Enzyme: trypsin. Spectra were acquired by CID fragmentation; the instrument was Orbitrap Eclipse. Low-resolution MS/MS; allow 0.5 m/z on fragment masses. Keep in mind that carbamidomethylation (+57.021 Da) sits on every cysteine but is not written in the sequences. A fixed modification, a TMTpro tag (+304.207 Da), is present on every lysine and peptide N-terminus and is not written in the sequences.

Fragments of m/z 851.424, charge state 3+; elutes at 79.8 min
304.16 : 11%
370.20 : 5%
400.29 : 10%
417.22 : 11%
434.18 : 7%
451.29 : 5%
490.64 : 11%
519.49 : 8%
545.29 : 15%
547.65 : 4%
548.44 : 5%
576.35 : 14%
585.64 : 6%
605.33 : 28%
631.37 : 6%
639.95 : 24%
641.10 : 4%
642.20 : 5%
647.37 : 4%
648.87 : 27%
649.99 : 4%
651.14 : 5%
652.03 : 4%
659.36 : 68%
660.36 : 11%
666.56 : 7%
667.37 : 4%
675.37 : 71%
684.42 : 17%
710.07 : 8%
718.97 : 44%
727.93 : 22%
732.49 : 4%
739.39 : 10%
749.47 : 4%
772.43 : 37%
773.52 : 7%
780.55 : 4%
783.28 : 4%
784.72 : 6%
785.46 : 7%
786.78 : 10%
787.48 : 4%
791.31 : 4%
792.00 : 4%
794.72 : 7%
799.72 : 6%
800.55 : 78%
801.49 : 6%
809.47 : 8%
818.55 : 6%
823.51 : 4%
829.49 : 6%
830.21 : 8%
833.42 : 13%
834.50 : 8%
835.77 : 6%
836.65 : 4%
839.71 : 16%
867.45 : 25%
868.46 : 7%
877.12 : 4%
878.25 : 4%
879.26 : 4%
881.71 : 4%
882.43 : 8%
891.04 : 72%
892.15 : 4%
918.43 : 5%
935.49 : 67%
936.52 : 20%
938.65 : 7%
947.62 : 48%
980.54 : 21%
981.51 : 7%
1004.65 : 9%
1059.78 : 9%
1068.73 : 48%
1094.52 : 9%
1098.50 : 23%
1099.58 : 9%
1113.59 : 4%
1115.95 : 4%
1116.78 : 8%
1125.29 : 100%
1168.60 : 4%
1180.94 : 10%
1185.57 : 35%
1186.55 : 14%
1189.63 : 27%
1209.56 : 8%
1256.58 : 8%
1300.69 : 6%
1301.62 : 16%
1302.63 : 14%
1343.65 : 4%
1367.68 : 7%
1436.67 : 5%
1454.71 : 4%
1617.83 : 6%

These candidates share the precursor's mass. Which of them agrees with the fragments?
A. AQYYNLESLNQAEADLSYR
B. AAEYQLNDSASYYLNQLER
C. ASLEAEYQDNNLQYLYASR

Choice B (AAEYQLNDSASYYLNQLER).

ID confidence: high
Ion assignments: y2 = 304.16, y3-NH3 = 400.29, y3 = 417.22, y4 = 545.29, b3 = 576.35, b8^2+ = 605.33, b9-H2O^2+ = 639.95, b9^2+ = 648.87, y5 = 659.36, y5 isotope = 660.36, b10-H2O^2+ = 675.37, b10^2+ = 684.42, b11-H2O^2+ = 718.97, b11^2+ = 727.93, b4 = 739.39, y6 = 772.43, y6 isotope = 773.52, y13^2+ = 786.78, b12-H2O^2+ = 800.55, b12^2+ = 809.47, b5 = 867.45, b5 isotope = 868.46, b13^2+ = 891.04, y7-NH3 = 918.43, y7 = 935.49, y7 isotope = 936.52, b14^2+ = 947.62, b6 = 980.54, b6 isotope = 981.51, b15^2+ = 1004.65, b16-H2O^2+ = 1059.78, b16^2+ = 1068.73, b7 = 1094.52, y8 = 1098.50, y8 isotope = 1099.58, b17^2+ = 1125.29, y9-NH3 = 1168.60, y9 = 1185.57, y9 isotope = 1186.55, b18^2+ = 1189.63, b8 = 1209.56, y10 = 1256.58, y11 = 1343.65, b10 = 1367.68, b11-H2O = 1436.67, b11 = 1454.71, b12 = 1617.83